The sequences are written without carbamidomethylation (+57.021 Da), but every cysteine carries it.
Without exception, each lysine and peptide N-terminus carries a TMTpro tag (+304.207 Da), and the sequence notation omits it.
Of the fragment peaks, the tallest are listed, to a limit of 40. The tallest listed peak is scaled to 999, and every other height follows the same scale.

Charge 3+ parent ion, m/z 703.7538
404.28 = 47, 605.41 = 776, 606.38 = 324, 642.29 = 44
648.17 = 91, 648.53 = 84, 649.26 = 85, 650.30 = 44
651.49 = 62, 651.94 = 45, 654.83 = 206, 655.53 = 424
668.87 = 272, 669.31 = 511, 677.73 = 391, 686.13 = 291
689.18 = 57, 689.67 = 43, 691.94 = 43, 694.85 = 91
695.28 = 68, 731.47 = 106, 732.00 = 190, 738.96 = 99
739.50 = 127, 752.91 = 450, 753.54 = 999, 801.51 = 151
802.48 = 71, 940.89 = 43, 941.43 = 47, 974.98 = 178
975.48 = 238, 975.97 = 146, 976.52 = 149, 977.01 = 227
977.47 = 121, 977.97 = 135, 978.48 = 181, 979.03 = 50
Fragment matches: 605.41 [y3] | 731.47 [y9²⁺] | 404.28 [b1] | 648.17 [b3] | 654.83 [b7²⁺] | 752.91 [b9²⁺] | 801.51 [y5 or b10²⁺] | 606.38 [y3 iso1]
Candidates, best first: {"VEDGKGNPVPGK": 0.90}
Monoisotopic mass: 2108.2411 Da
Precursor mass error: -0.7 ppm
From protein: Putative lipoprotein (KY5_5598, A0A291QGH7)
Location: 97-108
Taxon: Streptomyces formicae
Order taken from the database: E2-D3, G4-N7, P8-V9, P10-K12

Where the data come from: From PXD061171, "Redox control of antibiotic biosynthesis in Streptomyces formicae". The sample was prepared from Streptomyces formicae. Experimental condition: material: whole-cell biomass; medium: SFM agar; time: 5 days growth. The enzyme used for digestion was trypsin. The mass spectrometer used was Orbitrap Eclipse, with CID as the fragmentation method. Fragment tolerance: 0.5 m/z.